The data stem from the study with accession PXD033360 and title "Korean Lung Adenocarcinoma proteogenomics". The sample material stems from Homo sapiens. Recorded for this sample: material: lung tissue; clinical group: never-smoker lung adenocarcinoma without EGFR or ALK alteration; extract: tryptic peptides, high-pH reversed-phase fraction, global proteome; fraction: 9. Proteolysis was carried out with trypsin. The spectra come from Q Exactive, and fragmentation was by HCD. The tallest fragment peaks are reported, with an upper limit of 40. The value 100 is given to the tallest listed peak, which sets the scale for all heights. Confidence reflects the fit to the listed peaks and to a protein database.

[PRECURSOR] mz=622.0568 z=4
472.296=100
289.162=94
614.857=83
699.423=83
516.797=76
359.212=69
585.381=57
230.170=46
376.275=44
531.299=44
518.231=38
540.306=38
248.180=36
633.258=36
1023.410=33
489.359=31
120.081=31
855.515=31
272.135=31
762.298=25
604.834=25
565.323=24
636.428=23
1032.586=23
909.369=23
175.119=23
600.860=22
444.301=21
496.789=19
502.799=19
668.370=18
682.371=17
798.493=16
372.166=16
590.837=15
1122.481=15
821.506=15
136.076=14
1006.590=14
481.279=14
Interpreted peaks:
F immonium 120.081
y1 175.119
tag ion 230.170
y2-NH3 272.135
y2 289.162
b1 359.212
int HSF 372.166
a2 444.301
b2 472.296
b7++ 496.789
y4 518.231
b8-H2O++ 531.299
b8++ 540.306
b3 585.381
b9-H2O++ 604.834
y5 633.258
b10++ 682.371
b4 699.423
y6 762.298
b5 798.493
b6 855.515
y7 909.369
y8 1023.410
y9 1122.481
Candidates:
1) (tmt)-EIINVGHSFHVNFEDNDNR: firm, 99%
Error: -0.2 ppm | Explained intensity: 66% | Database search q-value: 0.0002 | Neutral mass: 2484.198 Da